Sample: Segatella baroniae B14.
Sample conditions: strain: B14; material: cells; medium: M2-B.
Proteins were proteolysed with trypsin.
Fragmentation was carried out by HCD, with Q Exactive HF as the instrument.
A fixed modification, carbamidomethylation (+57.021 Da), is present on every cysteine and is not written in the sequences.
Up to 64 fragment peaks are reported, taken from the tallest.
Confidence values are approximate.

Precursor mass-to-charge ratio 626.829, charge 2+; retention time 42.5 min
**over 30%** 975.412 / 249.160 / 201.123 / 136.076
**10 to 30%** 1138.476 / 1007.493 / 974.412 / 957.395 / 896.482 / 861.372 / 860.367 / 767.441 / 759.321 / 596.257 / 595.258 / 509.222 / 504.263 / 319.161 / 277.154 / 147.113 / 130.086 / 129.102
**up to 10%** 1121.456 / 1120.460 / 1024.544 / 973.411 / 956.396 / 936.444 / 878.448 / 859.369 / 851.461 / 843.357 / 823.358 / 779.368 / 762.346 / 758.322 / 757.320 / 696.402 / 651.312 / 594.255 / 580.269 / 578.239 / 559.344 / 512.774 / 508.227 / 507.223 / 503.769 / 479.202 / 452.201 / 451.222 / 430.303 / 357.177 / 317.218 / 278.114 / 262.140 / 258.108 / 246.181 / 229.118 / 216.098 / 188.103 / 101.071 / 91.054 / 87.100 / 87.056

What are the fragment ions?
147.113 y1 +K; 246.181 y2 +V; 317.218 y3 +A; 430.303 y4 +L; 559.344 y5 +E; 696.402 y6 +H; 767.441 y7 +A; 896.482 y8 +E; 1024.544 y9 +Q; 512.774 y9++; 229.118 b2 +DI; 357.177 b3 +Q; 823.358 b7; 936.444 b8 +L; 129.102 y1-H2O; 130.086 y1-NH3; 503.769 y9-H2O++; 504.263 y9-NH3++; 201.123 a2; 101.071 Q immonium

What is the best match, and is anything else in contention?
DIQEAHELAVK (0.99)

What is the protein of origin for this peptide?
Putative fructokinase (PBR_2406, D8DUL3), residues 259 to 269.

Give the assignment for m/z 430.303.
The signal at m/z 430.303 corresponds to y4, namely the last 4 residues (LAVK), charge 1+.

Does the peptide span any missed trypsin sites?
Count: 0.